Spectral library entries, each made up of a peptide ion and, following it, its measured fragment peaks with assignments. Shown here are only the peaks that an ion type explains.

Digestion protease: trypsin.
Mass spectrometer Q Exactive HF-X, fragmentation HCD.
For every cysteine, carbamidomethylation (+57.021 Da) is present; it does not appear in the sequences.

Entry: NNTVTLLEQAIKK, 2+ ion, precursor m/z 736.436
{1243.776, 22} <y11>
{1142.730, 35} <y10>
{1043.660, 100} <y9>
{942.615, 29} <y8>
{829.526, 36} <y7>
{727.926, 27} <precursor-NH3++>
{716.440, 24} <y6>
{411.206, 33} <b4-H2O>
{330.145, 41} <b3>
{312.134, 60} <b3-H2O>
{275.211, 21} <y2>
{229.096, 78} <b2>
{212.070, 21} <b2-NH3>
{147.115, 68} <y1>
{130.088, 31} <y1-NH3>
{129.104, 57} <y1-H2O>
{102.057, 62} <immonium E>
Confidence: 0.99

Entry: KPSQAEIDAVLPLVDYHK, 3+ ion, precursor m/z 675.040
{1152.644, 14} <b11>
{1039.556, 56} <b10>
{1021.540, 3} <b10-H2O>
{1011.565, 4} <a10>
{984.566, 12} <y8>
{940.487, 51} <b9>
{871.479, 100} <y7>
{869.448, 13} <b8>
{853.464, 7} <y7-H2O>
{774.425, 11} <y6>
{725.372, 11} <int(PLVDYH)>
{661.339, 17} <y5>
{643.332, 3} <y5-H2O>
{641.334, 9} <b6>
{626.327, 5} <int(PSQAEI)>
{588.312, 5} <int(PLVDY)>
{562.265, 6} <y4>
{492.787, 8} <y8++>
{470.746, 10} <b9++>
{447.241, 13} <y3>
{436.243, 45} <y7++>
{435.228, 8} <b8++>
{427.240, 5} <y7-H2O++>
{425.246, 6} <int(PLVD)>
{301.132, 4} <int(YH)>
{300.159, 3} <int(IDA)>
{284.175, 11} <y2>
{266.165, 5} <y2-H2O>
{229.121, 6} <int(ID)>
{211.147, 11} <int(LP)>
{201.126, 6} <int(ID-CO)>
{183.152, 12} <int(LP-CO)>
{147.115, 9} <y1>
{136.078, 13} <immonium Y>
{130.088, 4} <y1-NH3>
{129.104, 24} <y1-H2O>
{110.073, 5} <immonium H>
Confidence: 0.99

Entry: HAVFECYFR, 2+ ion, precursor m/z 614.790
{1091.511, 49} <y8>
{1020.474, 71} <y7>
{921.404, 40} <y6>
{774.332, 9} <y5>
{645.290, 10} <y4>
{605.783, 11} <precursor-H2O++>
{308.176, 16} <b3>
{290.165, 29} <b3-H2O>
{209.106, 99} <b2>
{181.111, 45} <a2>
{175.121, 13} <y1>
{171.115, 4} <int(AV)>
{143.119, 3} <int(AV-CO)>
{136.078, 8} <immonium Y>
{120.083, 22} <immonium F>
{110.073, 100} <immonium H>
{102.057, 7} <immonium E>
Confidence: 0.99